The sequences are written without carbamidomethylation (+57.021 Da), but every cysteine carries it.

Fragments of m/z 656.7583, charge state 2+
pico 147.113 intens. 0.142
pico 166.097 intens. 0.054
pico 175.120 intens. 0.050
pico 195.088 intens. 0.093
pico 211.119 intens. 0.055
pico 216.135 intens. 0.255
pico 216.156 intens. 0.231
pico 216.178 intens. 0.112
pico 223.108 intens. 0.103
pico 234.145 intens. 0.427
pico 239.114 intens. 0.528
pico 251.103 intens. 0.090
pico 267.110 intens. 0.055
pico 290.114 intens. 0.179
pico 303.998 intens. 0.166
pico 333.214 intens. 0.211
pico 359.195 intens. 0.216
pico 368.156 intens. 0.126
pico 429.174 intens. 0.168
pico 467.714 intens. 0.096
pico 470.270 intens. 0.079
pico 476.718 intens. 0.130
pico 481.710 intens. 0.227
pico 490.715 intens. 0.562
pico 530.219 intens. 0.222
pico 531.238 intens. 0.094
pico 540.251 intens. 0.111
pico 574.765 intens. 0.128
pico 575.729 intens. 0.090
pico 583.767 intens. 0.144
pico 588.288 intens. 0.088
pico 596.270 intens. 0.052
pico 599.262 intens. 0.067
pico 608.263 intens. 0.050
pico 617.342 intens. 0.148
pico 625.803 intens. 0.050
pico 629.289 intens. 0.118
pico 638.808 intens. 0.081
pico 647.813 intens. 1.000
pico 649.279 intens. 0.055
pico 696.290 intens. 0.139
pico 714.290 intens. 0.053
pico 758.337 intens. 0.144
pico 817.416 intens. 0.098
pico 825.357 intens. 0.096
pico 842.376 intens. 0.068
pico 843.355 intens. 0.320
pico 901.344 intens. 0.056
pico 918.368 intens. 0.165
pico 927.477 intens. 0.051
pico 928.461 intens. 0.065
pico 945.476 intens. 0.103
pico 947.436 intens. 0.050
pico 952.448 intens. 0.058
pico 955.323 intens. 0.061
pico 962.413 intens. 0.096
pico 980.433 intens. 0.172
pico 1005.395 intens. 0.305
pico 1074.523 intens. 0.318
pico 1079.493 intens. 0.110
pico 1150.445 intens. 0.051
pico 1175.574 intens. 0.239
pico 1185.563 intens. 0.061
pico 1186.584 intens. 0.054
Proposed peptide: GSYSCEVTHEGS - 90%
Mods: only the fixed ones
Chemical formula: C52H77N15O23S
Calculated monoisotopic mass: 1311.5037 Da
Precursor mass error: -1.3 ppm
Matched intensity: 15%
Observed mass: 1311.502 Da
Cleavage: one end was not made by the enzyme
Residues whose order the peaks leave open: G1-Y3, H9-E10, G11-S12
Peak assignments: [(429.17, "y4"), (530.22, "y5"), (629.29, "y6"), (758.34, "y7"), (918.37, "y8"), (1005.40, "y9"), (1150.45, "b10"), (575.73, "b10^2+"), (290.11, "b3-H2O")]

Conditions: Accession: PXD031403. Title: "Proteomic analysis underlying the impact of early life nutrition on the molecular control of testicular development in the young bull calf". The sample was prepared from Bos taurus. The sample: material: testes parenchyma. Peptides were produced with trypsin as the protease. Measured on Q Exactive (HCD).